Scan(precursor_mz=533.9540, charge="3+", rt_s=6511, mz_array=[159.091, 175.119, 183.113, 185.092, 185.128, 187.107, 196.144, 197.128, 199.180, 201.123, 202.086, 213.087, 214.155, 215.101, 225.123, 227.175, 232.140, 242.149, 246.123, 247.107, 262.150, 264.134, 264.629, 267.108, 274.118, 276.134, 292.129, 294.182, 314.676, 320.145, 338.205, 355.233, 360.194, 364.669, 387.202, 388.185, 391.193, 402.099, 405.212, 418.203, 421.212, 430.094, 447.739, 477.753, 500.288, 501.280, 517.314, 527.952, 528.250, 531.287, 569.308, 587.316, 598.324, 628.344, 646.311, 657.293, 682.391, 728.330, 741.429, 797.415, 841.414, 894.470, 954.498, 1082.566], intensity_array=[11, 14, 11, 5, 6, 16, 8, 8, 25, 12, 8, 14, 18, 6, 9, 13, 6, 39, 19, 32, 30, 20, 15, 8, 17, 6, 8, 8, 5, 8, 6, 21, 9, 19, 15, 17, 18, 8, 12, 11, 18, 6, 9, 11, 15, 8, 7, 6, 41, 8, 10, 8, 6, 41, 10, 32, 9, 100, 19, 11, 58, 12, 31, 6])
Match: QYLLQIIAEHESR (99%)
Mods: none
Error: -0.9 ppm
Explained intensity: 69%
Bonds covered: 11 of 12
Measured neutral mass: 1598.840 Da
Residues whose order the peaks leave open: Q1-Y2
Peaks accounted for: y6 = 728.330, y7 = 841.414, y4 = 528.250, b5-H2O = 628.344, internal LQ = 242.149, y5 = 657.293, y8 = 954.498, y2 = 262.150, internal LL-CO = 199.180, internal LLQ = 355.233, a2 = 264.134, y6 2+ = 364.669, b6-H2O = 741.429, y7 2+ = 421.212, internal LQ-CO = 214.155, y3 = 391.193, b2-H2O = 274.118, b3-NH3 = 388.185, b4-H2O = 500.288, b3-H2O = 387.202, y4 2+ = 264.629, y1 = 175.119, internal LL = 227.175, b3 = 405.212, y8 2+ = 477.753, internal EH = 267.108, y5-H2O 2+ = 320.145, b2 = 292.129, internal IA = 185.128, p-H2O 3+ = 527.952, y10 2+ = 598.324, y9 = 1082.566

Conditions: The study covers Alteromonas macleodii and Ruegeria pomeroyi DSS-3. Sample details: strain: DSS-3; material: cells; medium: acetate. The digestion used trypsin. Spectra were acquired on Orbitrap Fusion.